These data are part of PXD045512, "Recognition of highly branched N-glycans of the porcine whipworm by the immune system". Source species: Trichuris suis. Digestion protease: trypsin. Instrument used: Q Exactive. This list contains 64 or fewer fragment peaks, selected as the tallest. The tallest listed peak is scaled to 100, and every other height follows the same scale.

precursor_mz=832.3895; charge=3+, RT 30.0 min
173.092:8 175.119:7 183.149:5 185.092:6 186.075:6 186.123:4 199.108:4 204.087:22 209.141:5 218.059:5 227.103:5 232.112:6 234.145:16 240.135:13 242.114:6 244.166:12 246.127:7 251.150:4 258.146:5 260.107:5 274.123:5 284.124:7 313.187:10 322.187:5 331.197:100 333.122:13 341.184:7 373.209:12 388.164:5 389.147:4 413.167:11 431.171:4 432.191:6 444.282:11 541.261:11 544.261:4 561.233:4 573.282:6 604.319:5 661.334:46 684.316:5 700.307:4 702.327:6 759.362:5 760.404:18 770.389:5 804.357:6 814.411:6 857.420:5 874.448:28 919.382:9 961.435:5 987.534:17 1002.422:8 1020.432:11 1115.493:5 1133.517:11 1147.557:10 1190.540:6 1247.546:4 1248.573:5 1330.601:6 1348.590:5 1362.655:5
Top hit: TAC(+57.02)VEKDDTLGGTC(+57.02)LNVGC(+57.02)IPSK, probability 99%
Theoretical neutral mass: 2494.1502 Da
Precursor mass error: -1.4 ppm
Explained intensity: 69%
Backbone bonds with an ion: 19 of 22
Residues whose order the peaks leave open: T1-A2, K6-D7, S22-K23
Fragment matches:
173.092 8 b2
175.119 7 ?
183.149 5 ?
185.092 6 int(PS)
186.075 6 ?
186.123 4 ?
199.108 4 ?
204.087 22 ?
209.141 5 ?
218.059 5 int(GC(+57.02))
227.103 5 ?
232.112 6 int(C(+57.02)V-CO)
234.145 16 y2
240.135 13 int(EK-H2O)
242.114 6 ?
244.166 12 ?
246.127 7 int(C(+57.02)L-CO)
251.150 4 ?
258.146 5 int(EK)
260.107 5 int(C(+57.02)V)
274.123 5 int(C(+57.02)L)
284.124 7 ?
313.187 10 y3-H2O
322.187 5 ?
331.197 100 y3
333.122 13 b3
341.184 7 ?
373.209 12 ?
388.164 5 int(C(+57.02)LN)
389.147 4 int(C(+57.02)VE)
413.167 11 ?
431.171 4 int(NVGC(+57.02))
432.191 6 b4
444.282 11 y4
541.261 11 ?
544.261 4 ?
561.233 4 b5
573.282 6 ?
604.319 5 y5
661.334 46 y6
684.316 5 ?
700.307 4 ?
702.327 6 ?
759.362 5 ?
760.404 18 y7
770.389 5 ?
804.357 6 b7
814.411 6 ?
857.420 5 y8-NH3
874.448 28 y8
919.382 9 b8
961.435 5 ?
987.534 17 y9
1002.422 8 b9-H2O
1020.432 11 b9
1115.493 5 ?
1133.517 11 b10
1147.557 10 y10
1190.540 6 b11
1247.546 4 b12
1248.573 5 ?
1330.601 6 b13-H2O
1348.590 5 ?
1362.655 5 y13